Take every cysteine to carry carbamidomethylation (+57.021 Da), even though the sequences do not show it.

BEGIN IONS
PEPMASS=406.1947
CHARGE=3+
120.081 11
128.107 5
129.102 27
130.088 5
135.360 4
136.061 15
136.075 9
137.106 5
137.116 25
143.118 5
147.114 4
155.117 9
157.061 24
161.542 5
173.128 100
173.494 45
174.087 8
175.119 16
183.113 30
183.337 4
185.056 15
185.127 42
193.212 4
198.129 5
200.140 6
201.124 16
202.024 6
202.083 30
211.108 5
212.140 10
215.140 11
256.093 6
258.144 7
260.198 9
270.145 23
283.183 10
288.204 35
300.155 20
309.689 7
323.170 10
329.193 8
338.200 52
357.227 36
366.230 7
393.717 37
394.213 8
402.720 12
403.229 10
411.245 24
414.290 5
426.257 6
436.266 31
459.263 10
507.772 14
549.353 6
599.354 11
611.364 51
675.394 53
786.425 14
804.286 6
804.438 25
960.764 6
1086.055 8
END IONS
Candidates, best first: {"SNLEGS[Phospho]LK[Label:13C(6)15N(2)]DR[Label:13C(6)15N(4)]": "99%"}
Molecular formula: C33[13C]12H80N9[15N]6O21P
Precursor error: +0.6 ppm
Intensity explained: 30%
From protein: Chromodomain-helicase-DNA-binding protein 1 (CHD1, O14646)
Protein positions: 1617-1626
Species: Homo sapiens
Neutral mass: 1215.562 Da
Residues whose order the peaks leave open: S1-N2, L3-S6
Ions assigned: a2 = 174.087; b2-NH3 = 185.056; y1 = 185.127; b2 = 202.083; y2 = 300.155; y5-H3PO4²⁺ = 309.689; y6-H3PO4²⁺ = 338.200; y7-H3PO4²⁺ = 402.720; y7-H3PO4²⁺+i = 403.229; y3 = 436.266; y8-H3PO4²⁺ = 459.263; y4 = 549.353; y6-H3PO4 = 675.394; y7-H3PO4 = 804.438

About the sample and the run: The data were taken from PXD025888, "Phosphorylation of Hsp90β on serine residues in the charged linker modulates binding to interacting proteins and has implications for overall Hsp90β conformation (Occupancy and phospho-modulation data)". The sample derives from Homo sapiens. The instrument was Orbitrap Fusion.